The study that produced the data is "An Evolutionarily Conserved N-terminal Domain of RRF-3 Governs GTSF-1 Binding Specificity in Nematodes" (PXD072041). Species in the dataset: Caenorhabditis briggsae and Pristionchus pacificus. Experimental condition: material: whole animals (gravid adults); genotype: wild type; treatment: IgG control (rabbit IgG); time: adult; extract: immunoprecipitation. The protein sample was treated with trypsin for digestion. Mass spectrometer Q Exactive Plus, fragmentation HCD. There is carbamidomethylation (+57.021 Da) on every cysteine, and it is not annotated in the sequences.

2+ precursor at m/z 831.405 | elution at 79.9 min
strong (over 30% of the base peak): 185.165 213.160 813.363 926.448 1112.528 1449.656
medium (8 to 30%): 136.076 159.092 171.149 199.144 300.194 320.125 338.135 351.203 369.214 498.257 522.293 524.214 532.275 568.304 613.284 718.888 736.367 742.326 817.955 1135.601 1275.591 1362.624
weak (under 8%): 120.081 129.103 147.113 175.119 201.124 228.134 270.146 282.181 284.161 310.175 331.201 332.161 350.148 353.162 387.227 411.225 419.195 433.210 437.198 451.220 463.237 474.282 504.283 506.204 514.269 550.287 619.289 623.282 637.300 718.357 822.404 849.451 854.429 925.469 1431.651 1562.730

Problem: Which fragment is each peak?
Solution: y1 +K (147.113), y2 +Y (310.175), y3 +T (411.225), y4 +S (498.257), y5 +D (613.284), y6 +E (742.326), y7 +A (813.363), y8 +I (926.448), y9 +W (1112.528), y10 +Y (1275.591), y11 +S (1362.624), y12 +S (1449.656), y13 +L (1562.730), b2 +VL (213.160), b3 +S (300.194), b4 +S (387.227), b5 +Y (550.287), b6 +W (736.367), b7 +I (849.451), y1-H2O (129.103), y12-H2O (1431.651), b3-H2O (282.181), b4-H2O (369.214), b5-H2O (532.275), b6-H2O (718.357), a2 (185.165), a5 (522.293), precursor-H2O++ (822.404), LS internal (201.124), SSY-H2O internal (320.125), SSY internal (338.135), YW internal (350.148), LSSY internal (451.220), YWI internal (463.237), SSYW internal (524.214), imm(Y) (136.076), imm(W) (159.092)

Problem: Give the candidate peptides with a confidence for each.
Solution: VLSSYWIAEDSTYK
Estimated probability: 99%

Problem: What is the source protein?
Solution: Ribosomal protein L15 (WBGene00275951, A0A2A6BBK6, Pristionchus pacificus), residues 393 to 406; it is shared, with other genes numbering 6.

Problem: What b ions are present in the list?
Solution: b2, b3, b4, b5, b6 and b7.